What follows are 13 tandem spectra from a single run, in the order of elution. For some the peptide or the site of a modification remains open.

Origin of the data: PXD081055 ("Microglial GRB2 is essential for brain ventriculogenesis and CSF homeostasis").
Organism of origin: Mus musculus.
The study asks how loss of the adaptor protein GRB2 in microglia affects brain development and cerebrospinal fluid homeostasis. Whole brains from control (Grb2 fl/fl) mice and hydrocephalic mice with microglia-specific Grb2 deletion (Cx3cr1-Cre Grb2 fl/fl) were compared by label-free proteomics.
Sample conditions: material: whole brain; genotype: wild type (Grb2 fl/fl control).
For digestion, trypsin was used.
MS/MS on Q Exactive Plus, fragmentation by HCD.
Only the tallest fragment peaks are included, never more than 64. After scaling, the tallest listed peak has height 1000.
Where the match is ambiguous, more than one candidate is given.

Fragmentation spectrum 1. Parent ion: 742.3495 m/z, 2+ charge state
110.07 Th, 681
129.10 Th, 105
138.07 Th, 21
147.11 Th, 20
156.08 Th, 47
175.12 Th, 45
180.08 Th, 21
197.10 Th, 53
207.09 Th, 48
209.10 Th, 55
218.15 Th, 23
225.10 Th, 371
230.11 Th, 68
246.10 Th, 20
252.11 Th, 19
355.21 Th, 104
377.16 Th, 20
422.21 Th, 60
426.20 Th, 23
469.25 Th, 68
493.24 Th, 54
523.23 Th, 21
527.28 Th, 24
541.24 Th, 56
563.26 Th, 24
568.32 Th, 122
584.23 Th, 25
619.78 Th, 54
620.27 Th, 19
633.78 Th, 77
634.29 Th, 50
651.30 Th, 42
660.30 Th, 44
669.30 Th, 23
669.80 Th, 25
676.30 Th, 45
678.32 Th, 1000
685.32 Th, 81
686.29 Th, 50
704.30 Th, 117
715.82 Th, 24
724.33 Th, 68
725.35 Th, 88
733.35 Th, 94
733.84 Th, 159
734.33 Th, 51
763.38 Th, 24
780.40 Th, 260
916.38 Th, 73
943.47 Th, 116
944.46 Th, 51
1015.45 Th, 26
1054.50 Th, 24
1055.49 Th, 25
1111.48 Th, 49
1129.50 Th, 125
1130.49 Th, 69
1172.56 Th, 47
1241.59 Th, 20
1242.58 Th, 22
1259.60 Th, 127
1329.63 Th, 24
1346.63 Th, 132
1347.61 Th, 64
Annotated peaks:
  147.11 y1
  218.15 y2
  355.21 y3
  469.25 y4
  568.32 y5
  780.40 y7
  943.47 y8
  1172.56 y10
  1259.60 y11
  1346.63 y12
  225.10 b2
  541.24 b5
  704.30 b6
  916.38 b8
  1015.45 b9
  1129.50 b10
  633.78 b11²⁺
  669.30 b12²⁺
  129.10 y1-H2O
  763.38 y7-NH3
  1054.50 y9-NH3
  1241.59 y11-H2O
  1242.58 y11-NH3
  207.09 b2-H2O
  523.23 b5-H2O
  686.29 b6-H2O
  1111.48 b10-H2O
  660.30 b12-H2O²⁺
  197.10 a2
  676.30 a6
  733.35 precursor-H2O²⁺
  733.84 precursor-NH3²⁺
  209.10 int HA
  230.11 int TQ
  252.11 int NH
  426.20 int PDVN
  563.26 int PDVNH
  110.07 H immonium
  669.80 b12²⁺ isotope
  1055.49 y9-NH3 isotope
Best hit: HSSTQYPDVNHAK 99%
Formula: C63H94N20O22
Calculated monoisotopic mass: 1482.6852 Da

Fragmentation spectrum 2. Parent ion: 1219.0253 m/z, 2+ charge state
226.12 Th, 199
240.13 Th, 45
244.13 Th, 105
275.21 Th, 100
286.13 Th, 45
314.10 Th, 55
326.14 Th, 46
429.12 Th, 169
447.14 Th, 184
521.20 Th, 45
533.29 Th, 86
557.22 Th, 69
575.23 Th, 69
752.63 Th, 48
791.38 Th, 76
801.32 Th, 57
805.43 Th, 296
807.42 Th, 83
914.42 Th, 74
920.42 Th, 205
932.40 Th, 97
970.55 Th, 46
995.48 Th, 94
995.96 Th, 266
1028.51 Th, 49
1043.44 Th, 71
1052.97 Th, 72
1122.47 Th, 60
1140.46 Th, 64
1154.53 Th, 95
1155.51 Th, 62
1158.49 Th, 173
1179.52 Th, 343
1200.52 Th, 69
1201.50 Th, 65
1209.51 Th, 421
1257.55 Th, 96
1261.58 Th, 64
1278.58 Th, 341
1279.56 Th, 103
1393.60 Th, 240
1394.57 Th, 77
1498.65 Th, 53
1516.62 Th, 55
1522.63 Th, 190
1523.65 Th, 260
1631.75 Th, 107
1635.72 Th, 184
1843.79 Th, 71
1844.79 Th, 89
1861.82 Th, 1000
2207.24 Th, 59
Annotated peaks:
  275.21 y2
  533.29 y4
  791.38 y6
  920.42 y7
  1122.47 y9
  1179.52 y10
  1278.58 y11
  1393.60 y12
  1522.63 y13
  1635.72 y14
  1861.82 y16
  995.48 y17²⁺
  1052.97 y18²⁺
  447.14 b4
  575.23 b5
  801.32 b7
  914.42 b8
  1043.44 b9
  1158.49 b10
  1257.55 b11
  1516.62 b14
  1843.79 y16-H2O
  1844.79 y16-NH3
  314.10 b3-H2O
  429.12 b4-H2O
  557.22 b5-H2O
  1140.46 b10-H2O
  1498.65 b14-H2O
  1209.51 precursor-H2O²⁺
  244.13 int DK
  1523.65 y13 isotope
Best hit: ESDDKPEIEDVGSDEEEEEKK as its M+1 isotope 99%
Formula: C98H154N24O48
Calculated monoisotopic mass: 2435.0347 Da

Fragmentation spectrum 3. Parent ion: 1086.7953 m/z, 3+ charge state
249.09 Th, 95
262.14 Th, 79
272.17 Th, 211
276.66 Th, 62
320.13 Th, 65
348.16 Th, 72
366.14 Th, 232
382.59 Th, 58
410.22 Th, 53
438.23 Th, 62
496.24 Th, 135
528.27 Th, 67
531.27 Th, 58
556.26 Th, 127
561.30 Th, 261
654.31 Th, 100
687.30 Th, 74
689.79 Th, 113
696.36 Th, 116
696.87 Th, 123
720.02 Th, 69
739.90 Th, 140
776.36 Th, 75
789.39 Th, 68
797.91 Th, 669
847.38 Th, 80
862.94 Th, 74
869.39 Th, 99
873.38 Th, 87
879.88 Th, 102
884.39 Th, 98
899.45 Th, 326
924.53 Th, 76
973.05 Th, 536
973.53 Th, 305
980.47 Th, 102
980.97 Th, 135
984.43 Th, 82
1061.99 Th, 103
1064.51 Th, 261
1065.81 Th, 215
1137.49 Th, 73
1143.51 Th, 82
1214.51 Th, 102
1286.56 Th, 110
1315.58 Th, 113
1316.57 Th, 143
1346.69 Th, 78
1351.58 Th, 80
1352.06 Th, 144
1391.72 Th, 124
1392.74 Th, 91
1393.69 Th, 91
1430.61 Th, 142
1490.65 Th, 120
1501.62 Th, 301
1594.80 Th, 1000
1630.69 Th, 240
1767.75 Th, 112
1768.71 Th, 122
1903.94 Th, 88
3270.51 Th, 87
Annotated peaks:
  262.14 y2
  496.24 y4
  654.31 y6
  869.39 y8
  984.43 y9
  1214.51 y11
  1315.58 y12
  1430.61 y13
  1501.62 y14
  1630.69 y15
  1767.75 y16
  1351.58 y23²⁺
  249.09 b2
  348.16 b3
  556.26 b5
  687.30 b6
  873.38 b7
  1490.65 b12
  1137.49 b19²⁺
  1316.57 y12 isotope
Best hit: M[Oxidation]TVAHMWFDNQIHEADTTEDQSGTSFDK as its M+1 isotope 75%

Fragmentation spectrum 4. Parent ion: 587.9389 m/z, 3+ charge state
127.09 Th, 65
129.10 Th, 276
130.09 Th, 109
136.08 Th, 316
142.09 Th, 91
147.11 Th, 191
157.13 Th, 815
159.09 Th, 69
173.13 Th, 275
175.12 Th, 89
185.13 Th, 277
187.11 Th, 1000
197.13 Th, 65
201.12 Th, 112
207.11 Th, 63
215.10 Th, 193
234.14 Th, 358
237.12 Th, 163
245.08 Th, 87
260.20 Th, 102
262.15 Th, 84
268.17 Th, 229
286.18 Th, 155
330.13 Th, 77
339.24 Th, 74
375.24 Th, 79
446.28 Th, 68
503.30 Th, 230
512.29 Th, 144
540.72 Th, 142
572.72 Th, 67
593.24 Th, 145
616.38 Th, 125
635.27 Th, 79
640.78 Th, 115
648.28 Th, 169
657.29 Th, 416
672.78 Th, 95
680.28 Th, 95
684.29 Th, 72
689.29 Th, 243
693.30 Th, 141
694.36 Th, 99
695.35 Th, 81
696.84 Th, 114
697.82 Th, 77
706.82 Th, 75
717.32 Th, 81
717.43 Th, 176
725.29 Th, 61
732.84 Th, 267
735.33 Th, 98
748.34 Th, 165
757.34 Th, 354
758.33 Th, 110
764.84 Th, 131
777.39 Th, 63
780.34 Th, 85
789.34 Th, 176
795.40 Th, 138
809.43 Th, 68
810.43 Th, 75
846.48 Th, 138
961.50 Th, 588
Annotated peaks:
  147.11 y1
  234.14 y2
  689.29 y11²⁺
  789.34 y13²⁺
  185.13 b2
  286.18 b3
  129.10 y1-H2O
  130.09 y1-NH3
  657.29 y11-CH4SO²⁺
  680.28 y11-H2O²⁺
  757.34 y13-CH4SO²⁺
  780.34 y13-H2O²⁺
  268.17 b3-H2O
  157.13 a2
Best hit: ALTVPELTQQM[Oxidation]FDSK and a calcium ion in place of two protons (+37.947 Da), position not fixed by the fragments 40%

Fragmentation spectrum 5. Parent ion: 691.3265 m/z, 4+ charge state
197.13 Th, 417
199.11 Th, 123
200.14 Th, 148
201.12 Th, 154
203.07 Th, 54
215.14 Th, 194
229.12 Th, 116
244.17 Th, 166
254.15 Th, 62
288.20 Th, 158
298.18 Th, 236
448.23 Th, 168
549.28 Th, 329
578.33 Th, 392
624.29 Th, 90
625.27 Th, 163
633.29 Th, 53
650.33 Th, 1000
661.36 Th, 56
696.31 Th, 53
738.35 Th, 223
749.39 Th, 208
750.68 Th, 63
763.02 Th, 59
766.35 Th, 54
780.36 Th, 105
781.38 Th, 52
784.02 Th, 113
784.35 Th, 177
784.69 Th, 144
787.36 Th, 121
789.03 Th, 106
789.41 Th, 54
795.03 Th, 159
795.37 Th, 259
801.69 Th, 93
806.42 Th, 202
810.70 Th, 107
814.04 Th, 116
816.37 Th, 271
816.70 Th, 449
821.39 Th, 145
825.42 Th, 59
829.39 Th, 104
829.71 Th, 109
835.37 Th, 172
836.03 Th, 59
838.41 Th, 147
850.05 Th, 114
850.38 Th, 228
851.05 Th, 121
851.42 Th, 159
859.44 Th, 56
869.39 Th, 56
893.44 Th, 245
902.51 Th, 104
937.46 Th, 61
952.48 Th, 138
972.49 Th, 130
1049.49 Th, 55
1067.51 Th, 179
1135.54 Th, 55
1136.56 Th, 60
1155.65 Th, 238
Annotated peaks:
  288.20 y2
  448.23 y3
  549.28 y4
  650.33 y5
  749.39 y6
  806.42 y7
  893.44 y8
  784.02 y21³⁺
  816.37 y22³⁺
  850.05 y23³⁺
  215.14 b2
  633.29 y5-NH3
  197.13 b2-H2O
  298.18 b3-H2O
  784.35 y21³⁺ isotope
  816.70 y22³⁺ isotope
  850.38 y23³⁺ isotope
Best hit: LTTPTYGDLNHLVSATM[Oxidation]SGVTTC[Carbamidomethyl]LR plus a calcium ion in place of two protons (+37.947 Da), site not determined 40%

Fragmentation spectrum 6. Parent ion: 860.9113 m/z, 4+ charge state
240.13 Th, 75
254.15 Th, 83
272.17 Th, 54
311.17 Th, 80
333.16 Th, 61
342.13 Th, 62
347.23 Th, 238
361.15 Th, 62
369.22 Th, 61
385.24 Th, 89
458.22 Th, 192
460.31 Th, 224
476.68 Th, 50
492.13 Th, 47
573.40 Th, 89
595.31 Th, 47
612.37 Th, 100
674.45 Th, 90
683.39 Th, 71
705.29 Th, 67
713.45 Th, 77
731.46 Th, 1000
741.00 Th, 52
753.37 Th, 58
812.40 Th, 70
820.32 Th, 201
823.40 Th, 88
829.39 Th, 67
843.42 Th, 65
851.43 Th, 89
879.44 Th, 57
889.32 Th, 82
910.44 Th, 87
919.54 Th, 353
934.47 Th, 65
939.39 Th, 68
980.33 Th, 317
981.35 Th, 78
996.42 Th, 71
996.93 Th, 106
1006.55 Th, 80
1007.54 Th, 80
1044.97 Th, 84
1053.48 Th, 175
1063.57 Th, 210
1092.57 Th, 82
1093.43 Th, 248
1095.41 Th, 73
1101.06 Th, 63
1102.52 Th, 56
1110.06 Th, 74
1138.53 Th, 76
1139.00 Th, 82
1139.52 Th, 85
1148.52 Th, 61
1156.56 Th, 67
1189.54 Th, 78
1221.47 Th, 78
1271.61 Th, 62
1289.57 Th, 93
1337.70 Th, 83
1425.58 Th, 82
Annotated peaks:
  347.23 y3
  460.31 y4
  573.40 y5
  674.45 y6
  731.46 y7
  919.54 y9
  1006.55 y10
  1063.57 y11
  1110.06 y23²⁺
  458.22 b4
  705.29 b6
  820.32 b7
  980.33 b8
  1093.43 b9
  1221.47 b10
  1425.58 b12
  996.42 b17²⁺
  1289.57 b25²⁺
  713.45 y7-H2O
  1101.06 y23-H2O²⁺
  240.13 b2-H2O
  311.17 b3-H2O
  333.16 int QGF
  385.24 int GTLL
  996.93 b17²⁺ isotope
Best hit: KEAESC[Carbamidomethyl]DC[Carbamidomethyl]LQGFQLTHSLGGGTGSGMGTLLISK as its M+1 isotope 55%; KEAESC[Carbamidomethyl]DC[Carbamidomethyl]LQGFQ[Deamidated]LTHSLGGGTGSGMGTLLISK 30%
The extra dalton could be deamidation or an isotope peak.

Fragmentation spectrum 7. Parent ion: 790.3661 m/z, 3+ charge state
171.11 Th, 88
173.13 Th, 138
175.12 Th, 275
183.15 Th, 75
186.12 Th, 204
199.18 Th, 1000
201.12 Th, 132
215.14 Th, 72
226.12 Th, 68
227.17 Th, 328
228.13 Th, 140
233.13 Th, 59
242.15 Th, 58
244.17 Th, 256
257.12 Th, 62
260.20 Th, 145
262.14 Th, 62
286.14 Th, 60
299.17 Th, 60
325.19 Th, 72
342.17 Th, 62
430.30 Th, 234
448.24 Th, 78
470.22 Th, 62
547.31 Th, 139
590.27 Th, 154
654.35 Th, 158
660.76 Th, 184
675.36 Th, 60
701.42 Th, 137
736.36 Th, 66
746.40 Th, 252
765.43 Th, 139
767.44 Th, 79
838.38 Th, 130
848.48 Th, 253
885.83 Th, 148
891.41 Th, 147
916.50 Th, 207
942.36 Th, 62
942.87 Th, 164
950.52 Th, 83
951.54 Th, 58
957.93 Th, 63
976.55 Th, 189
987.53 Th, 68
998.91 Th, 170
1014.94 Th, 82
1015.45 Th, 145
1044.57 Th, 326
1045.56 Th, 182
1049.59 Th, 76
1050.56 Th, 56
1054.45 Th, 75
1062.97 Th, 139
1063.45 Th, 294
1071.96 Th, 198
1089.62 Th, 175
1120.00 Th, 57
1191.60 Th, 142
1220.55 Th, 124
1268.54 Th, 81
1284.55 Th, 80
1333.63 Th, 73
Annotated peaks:
  260.20 y2
  430.30 y4
  950.52 y8
  1049.59 y9
  1014.94 y17²⁺
  1071.96 y18²⁺
  227.17 b2
  891.41 y15-NH3²⁺
  1062.97 y18-H2O²⁺
  1063.45 y18-NH3²⁺
  199.18 a2
  286.14 int DGL
  1015.45 y17²⁺ isotope
Best hit: IINDDQSFYADVYLEDGLIK with a calcium ion in place of two protons (+37.947 Da); the site is not settled 40%

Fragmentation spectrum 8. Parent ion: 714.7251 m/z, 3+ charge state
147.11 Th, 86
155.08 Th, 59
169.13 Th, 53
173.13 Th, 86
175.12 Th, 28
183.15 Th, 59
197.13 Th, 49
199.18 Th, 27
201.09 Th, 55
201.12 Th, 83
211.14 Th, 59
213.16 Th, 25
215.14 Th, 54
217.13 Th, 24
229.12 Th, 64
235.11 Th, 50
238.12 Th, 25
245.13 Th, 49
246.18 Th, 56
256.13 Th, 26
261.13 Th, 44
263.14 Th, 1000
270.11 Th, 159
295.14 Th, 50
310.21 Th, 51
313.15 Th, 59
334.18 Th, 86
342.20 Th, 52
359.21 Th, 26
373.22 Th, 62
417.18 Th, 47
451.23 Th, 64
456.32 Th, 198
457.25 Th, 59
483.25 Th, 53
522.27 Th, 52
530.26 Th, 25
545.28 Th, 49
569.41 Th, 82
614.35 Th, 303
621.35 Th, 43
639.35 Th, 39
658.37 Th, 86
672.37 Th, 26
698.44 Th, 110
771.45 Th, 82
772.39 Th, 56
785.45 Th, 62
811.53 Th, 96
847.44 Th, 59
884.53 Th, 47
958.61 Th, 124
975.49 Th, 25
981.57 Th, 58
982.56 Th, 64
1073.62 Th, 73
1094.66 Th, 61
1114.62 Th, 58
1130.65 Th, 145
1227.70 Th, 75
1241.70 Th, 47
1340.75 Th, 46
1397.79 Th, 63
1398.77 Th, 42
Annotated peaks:
  263.14 y2
  334.18 y3
  211.14 b2
  785.45 b7
  981.57 b9
  1094.66 b10
  1241.70 b11
  621.35 b11²⁺
  1340.75 b12
  1397.79 b13
  245.13 y2-H2O
  183.15 a2
  238.12 int PGT-H2O
  256.13 int PGT
  310.21 int PVI
  313.15 int GPGT
  373.22 int PFK
  457.25 int PVIM[Oxidation]
  483.25 int PGTGVA
  672.37 int PFKPTT
Best hit: LPFKPTTPVIM[Oxidation]VGPGTGVAPF 90%
Formula: C102H160N22O26S
Calculated monoisotopic mass: 2141.1595 Da

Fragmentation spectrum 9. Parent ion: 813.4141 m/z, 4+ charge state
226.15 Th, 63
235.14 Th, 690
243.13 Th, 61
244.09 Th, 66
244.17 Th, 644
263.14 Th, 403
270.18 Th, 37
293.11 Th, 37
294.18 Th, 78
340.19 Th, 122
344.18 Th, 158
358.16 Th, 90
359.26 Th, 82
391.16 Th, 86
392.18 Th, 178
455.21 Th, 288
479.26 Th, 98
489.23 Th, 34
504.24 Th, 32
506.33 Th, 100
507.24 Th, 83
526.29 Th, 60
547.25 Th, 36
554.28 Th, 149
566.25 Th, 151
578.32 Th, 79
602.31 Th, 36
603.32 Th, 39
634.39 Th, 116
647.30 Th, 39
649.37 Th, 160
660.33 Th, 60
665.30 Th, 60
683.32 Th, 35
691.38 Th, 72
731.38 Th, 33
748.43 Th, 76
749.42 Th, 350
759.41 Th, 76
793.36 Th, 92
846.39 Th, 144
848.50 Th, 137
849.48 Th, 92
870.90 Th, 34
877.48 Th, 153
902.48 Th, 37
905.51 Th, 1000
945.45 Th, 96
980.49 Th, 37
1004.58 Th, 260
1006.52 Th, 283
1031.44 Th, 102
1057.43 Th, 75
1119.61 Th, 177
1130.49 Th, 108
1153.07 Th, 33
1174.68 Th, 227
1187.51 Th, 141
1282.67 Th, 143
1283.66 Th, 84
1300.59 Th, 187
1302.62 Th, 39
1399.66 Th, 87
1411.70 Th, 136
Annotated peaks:
  359.26 y3
  506.33 y4
  634.39 y5
  749.42 y6
  848.50 y7
  905.51 y8
  1004.58 y9
  1174.68 y11
  1006.52 y19-NH3²⁺
  1300.59 b24-NH3²⁺
  270.18 int IVG
  340.19 int EPI
  358.16 int IED
  391.16 int DQF
  392.18 int YVE
  455.21 int PIED
  489.23 int YVEP
  554.28 int PIEDV
Best hit: M[Oxidation]MGRYVEPIEDVPC[Carbamidomethyl]GNIVGLVGVDQFLVK 50%; MM[Oxidation]GRYVEPIEDVPC[Carbamidomethyl]GNIVGLVGVDQFLVK 40%
The doubt is over which residue is modified.

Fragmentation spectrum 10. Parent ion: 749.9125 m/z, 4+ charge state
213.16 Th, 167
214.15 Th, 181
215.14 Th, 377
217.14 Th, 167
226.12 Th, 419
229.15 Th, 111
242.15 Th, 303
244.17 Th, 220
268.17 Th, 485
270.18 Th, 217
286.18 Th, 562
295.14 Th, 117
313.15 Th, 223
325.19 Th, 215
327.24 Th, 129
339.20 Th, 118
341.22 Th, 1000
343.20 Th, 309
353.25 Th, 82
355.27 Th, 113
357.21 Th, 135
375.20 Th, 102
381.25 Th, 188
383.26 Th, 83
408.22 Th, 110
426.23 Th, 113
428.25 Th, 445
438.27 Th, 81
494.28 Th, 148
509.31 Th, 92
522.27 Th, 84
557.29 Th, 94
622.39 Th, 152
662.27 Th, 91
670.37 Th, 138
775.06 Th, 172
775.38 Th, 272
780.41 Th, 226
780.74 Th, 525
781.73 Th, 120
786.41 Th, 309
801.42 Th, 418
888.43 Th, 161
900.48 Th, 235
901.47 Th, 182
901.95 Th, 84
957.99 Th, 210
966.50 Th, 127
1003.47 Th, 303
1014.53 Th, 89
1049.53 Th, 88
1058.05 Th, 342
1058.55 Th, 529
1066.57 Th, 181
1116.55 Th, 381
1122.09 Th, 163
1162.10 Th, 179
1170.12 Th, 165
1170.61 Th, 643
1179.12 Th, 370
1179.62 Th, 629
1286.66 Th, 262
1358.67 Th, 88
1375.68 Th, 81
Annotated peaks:
  244.17 y2
  341.22 y3
  428.25 y4
  557.29 y5
  670.37 y6
  966.50 y17²⁺
  1066.57 y19²⁺
  1179.12 y21²⁺
  786.41 y21³⁺
  286.18 b3
  957.99 y17-NH3²⁺
  1014.53 y18-NH3²⁺
  1058.05 y19-NH3²⁺
  1170.12 y21-H2O²⁺
  1170.61 y21-NH3²⁺
  268.17 b3-H2O
  381.25 b4-H2O
  509.31 b6-H2O
  622.39 b7-H2O
  242.15 int IAG
  295.14 int PQS-H2O
  313.15 int PQS
  339.20 int IPQ
  343.20 int TIAG
  426.23 int IPQS
  1058.55 y19-NH3²⁺ isotope
  1179.62 y21²⁺ isotope
Best hit: AITIAGIPQSIIECVKQICVVM[Oxidation]LESPPK 85%
Formula: C133H230N32O39S3
Calculated monoisotopic mass: 2995.6160 Da

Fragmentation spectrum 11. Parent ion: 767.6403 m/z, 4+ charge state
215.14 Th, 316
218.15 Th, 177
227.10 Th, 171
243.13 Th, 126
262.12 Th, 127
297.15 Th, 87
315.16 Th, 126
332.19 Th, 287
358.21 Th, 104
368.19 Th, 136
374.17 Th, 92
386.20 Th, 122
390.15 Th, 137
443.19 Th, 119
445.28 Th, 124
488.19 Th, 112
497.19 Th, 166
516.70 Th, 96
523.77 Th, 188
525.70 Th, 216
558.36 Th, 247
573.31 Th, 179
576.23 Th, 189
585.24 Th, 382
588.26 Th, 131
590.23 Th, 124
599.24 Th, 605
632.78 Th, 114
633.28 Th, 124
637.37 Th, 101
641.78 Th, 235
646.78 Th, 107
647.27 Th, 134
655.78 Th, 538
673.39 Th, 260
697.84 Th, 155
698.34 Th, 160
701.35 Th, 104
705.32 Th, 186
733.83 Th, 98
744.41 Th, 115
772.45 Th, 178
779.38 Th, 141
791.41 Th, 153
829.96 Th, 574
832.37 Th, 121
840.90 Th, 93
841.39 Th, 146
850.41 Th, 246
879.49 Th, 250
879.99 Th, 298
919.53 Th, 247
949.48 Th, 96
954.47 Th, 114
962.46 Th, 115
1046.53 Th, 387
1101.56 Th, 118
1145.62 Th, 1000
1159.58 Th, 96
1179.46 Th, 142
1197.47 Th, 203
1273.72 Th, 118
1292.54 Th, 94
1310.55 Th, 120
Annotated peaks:
  218.15 y2
  332.19 y3
  445.28 y4
  558.36 y5
  673.39 y6
  772.45 y7
  919.53 y8
  1145.62 y10
  573.31 y10²⁺
  1273.72 y11
  637.37 y11²⁺
  829.96 y16²⁺
  879.49 y17²⁺
  243.13 b2
  1197.47 b11
  1310.55 b12
  315.16 y3-NH3
  1179.46 b11-H2O
  1292.54 b12-H2O
  215.14 a2
  374.17 int PEF
  588.26 int PEFVD
  701.35 int PEFVDI
  879.99 y17²⁺ isotope
Best hit: ELASQPDVDGFLVGGASLKPEFVDIINAK + a potassium ion in place of a proton (+37.956 Da) (site open) 40%

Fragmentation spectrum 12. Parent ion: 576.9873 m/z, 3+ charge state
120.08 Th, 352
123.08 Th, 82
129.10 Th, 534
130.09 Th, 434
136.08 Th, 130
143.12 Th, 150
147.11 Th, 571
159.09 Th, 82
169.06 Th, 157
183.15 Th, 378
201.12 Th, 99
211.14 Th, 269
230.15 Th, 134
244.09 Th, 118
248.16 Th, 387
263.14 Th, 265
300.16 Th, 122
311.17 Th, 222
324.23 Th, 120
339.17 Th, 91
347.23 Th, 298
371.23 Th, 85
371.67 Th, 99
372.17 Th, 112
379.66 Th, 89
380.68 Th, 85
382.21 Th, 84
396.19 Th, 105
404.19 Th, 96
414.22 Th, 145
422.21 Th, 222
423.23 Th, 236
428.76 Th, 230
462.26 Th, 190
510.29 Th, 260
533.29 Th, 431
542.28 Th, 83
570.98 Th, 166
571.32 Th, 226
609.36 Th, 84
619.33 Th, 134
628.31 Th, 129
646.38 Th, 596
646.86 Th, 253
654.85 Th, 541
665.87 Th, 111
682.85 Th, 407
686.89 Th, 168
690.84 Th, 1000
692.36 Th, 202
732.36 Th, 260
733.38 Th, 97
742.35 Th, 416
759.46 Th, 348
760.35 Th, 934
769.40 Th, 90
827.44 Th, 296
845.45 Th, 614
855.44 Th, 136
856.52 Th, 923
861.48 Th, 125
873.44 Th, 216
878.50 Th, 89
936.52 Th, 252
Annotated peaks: -
Best hit: none found

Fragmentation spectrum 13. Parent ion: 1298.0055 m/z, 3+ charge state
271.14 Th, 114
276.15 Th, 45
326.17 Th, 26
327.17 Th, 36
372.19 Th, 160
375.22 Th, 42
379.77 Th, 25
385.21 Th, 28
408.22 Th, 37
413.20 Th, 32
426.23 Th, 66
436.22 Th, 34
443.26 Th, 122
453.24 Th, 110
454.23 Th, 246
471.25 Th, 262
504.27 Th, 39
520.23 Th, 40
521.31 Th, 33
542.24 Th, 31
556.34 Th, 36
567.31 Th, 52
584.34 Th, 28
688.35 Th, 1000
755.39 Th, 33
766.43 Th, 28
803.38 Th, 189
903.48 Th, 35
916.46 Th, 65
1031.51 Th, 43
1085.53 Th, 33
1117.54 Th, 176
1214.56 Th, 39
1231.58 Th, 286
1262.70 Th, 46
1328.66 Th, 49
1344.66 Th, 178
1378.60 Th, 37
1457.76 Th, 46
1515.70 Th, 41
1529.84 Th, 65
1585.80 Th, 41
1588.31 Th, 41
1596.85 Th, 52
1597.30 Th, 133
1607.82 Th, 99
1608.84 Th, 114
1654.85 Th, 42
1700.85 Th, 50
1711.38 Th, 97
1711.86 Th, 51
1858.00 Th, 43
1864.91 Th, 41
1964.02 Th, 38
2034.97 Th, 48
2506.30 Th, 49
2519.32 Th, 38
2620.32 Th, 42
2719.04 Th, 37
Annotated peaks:
  276.15 y2
  375.22 y3
  504.27 y4
  688.35 y6
  803.38 y7
  916.46 y8
  1117.54 y10
  1231.58 y11
  1344.66 y12
  1457.76 y13
  1585.80 y14
  1700.85 y15
  1328.66 y24²⁺
  1597.30 y29²⁺
  1654.85 y30²⁺
  1711.38 y31²⁺
  372.19 b4
  471.25 b5
  584.34 b6
  1529.84 b15
  1214.56 y11-NH3
  1588.31 y29-H2O²⁺
  453.24 b5-H2O
  454.23 b5-NH3
  567.31 b6-NH3
  1864.91 b35-NH3²⁺
  443.26 a5
  556.34 a6
  271.14 int GNV
  326.17 int IDP
  413.20 int LDPS
  542.24 int PSEVE
Best hit: SLGNVIDPLDVIHGVSLQ[Deamidated]GLYDQLLNSNLDPSEVEK 40%; SLGNVIDPLDVIHGVSLQGLYDQ[Deamidated]LLNSNLDPSEVEK 15%
The doubt is over which residue is modified.